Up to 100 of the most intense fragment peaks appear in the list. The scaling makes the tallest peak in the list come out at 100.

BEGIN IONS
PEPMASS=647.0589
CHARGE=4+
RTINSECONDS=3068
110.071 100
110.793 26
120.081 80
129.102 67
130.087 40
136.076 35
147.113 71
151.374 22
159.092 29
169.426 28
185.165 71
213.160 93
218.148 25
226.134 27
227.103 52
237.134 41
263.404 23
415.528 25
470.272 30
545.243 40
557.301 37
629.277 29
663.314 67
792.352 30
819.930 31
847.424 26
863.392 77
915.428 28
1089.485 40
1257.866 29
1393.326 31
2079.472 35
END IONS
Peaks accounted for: imm(H) 110.07, b2 213.16, y8 863.39, a2 185.17, y6 663.31, y10++ 545.24, y10 1089.49, y7 792.35, imm(W) 159.09
Candidate: VLVSVSEHTWTEQPEAESSQADR (60%)

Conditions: Sample species: Homo sapiens. Sample conditions: material: hemodialysis membrane eluate; clinical group: end stage renal disease; treatment: hemodialysis; extract: chaotropic buffer elution; time: day 9; method: Orbitrap Exploris 480 with FAIMS. The protease used was trypsin. MS/MS fragmentation: HCD.